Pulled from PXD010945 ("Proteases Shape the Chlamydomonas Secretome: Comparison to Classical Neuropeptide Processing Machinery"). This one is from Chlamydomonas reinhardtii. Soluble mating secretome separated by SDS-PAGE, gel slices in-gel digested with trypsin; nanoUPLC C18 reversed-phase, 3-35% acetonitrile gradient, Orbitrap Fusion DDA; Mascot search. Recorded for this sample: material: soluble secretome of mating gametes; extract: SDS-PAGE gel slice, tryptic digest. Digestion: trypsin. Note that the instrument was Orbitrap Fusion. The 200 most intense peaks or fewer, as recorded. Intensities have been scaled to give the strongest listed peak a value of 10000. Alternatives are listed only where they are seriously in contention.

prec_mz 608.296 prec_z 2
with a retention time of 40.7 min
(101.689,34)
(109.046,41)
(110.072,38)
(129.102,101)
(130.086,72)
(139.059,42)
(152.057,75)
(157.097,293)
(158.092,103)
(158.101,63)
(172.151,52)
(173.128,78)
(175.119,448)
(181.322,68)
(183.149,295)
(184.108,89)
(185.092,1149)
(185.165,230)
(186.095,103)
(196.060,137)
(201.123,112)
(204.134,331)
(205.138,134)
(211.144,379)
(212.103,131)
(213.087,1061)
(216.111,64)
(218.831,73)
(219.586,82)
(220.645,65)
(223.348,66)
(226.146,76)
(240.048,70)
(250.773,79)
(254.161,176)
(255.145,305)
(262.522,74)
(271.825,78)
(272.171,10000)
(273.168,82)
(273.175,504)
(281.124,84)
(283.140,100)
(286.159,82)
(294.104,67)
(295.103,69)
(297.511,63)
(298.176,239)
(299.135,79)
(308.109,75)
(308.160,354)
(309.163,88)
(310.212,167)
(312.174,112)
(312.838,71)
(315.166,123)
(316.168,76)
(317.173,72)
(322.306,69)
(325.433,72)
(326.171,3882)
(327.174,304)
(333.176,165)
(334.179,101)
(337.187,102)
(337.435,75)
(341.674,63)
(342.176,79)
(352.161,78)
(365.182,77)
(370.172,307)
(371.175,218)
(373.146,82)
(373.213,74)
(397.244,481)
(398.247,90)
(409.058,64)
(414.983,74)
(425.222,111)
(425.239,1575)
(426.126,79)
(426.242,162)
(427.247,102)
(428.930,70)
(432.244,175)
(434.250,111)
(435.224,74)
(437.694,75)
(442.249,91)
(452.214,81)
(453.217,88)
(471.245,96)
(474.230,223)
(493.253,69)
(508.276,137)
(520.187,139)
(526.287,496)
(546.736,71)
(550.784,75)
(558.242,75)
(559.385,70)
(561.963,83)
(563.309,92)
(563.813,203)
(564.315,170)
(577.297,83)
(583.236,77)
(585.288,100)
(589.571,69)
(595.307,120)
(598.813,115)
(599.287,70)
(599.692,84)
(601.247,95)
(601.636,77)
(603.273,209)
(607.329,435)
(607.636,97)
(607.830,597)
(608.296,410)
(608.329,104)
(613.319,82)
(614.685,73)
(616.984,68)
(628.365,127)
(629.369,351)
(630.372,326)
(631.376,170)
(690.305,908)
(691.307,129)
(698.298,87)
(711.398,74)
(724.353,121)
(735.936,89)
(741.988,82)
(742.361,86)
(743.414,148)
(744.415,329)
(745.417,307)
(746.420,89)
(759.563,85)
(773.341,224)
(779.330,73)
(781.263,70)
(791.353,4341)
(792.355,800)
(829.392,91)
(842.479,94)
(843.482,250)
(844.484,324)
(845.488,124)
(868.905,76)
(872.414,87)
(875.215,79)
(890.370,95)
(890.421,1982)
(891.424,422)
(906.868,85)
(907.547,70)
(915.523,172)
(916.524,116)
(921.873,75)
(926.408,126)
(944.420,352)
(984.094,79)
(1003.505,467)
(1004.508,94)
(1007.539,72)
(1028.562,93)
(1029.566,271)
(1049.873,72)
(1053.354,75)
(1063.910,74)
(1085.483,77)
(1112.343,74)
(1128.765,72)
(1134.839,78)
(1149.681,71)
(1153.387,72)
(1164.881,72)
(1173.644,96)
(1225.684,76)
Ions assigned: 175.119 is y1+ | 272.171 is y2+ | 474.230 is y4+ | 603.273 is y5+ | 690.305 is y6+ | 791.353 is y7+ | 890.421 is y8+ | 1003.505 is y9+ | 550.784 is y10++ | 213.087 is b2+ | 326.171 is b3+ | 425.239 is b4+ | 526.287 is b5+ | 613.319 is b6+ | 742.361 is b7+ | 829.392 is b8+ | 944.420 is b9+ | 158.092 is y1-NH3+ | 254.161 is y2-H2O+ | 255.145 is y2-NH3+ | 370.172 is y3-NH3+ | 773.341 is y7-H2O+ | 872.414 is y8-H2O+ | 493.253 is y9-H2O++ | 308.160 is b3-H2O+ | 508.276 is b5-H2O+ | 595.307 is b6-H2O+ | 724.353 is b7-H2O+ | 926.408 is b9-H2O+ | 185.092 is a2+ | 298.176 is a3+ | 397.244 is a4+ | 599.287 is prec-H2O++ | 608.296 is prec++ | 173.128 is int. VT-CO | 183.149 is int. PL-CO | 201.123 is int. VT | 211.144 is int. PL | 310.212 is int. PLV | 186.095 is a2+ isotope | 273.175 is y2+ isotope | 309.163 is b3-H2O+ isotope | 327.174 is b3+ isotope | 398.247 is a4+ isotope | 426.242 is b4+ isotope | 691.307 is y6+ isotope | 792.355 is y7+ isotope | 891.424 is y8+ isotope | 1004.508 is y9+ isotope
Candidate sequences:
- DPLVTSESDPR (0.99)
Modified residues: none
Formula: C50H82N14O21
Theoretical neutral mass: 1214.5779 Da
Intensity explained: 70%
Bonds covered: 10 of 10
Neutral mass: 1214.577 Da
Order taken from the database: none